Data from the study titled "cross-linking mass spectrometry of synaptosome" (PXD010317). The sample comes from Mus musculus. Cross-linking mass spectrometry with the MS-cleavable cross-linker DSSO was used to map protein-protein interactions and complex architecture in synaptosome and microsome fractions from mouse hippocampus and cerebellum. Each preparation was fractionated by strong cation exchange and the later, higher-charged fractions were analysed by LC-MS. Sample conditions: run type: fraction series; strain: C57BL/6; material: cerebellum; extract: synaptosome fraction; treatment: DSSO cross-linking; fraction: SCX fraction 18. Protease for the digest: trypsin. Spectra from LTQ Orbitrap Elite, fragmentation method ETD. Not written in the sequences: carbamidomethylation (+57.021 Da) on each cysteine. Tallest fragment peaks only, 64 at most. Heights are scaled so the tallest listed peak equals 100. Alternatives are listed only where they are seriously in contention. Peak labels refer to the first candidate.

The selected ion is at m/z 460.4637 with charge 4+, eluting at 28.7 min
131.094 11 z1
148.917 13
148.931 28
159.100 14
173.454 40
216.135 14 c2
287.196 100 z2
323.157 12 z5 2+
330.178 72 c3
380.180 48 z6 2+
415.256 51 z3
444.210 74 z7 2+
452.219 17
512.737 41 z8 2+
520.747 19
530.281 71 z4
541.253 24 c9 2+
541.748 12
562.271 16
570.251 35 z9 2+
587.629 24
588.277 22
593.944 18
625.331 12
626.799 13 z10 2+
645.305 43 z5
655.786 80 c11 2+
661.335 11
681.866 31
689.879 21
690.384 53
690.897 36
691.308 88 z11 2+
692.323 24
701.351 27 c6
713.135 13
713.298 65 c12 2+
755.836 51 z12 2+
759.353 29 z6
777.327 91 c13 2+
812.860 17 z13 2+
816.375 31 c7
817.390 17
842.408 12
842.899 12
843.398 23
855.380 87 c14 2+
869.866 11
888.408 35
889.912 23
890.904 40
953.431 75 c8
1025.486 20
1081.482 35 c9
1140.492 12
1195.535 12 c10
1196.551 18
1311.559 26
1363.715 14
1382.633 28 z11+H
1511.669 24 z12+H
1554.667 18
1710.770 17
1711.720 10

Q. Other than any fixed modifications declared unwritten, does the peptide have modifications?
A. None to report.

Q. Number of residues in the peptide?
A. Number of residues: 15.

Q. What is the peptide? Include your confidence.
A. TPNEEIDHQNDDQRK
Confidence in the match: 99%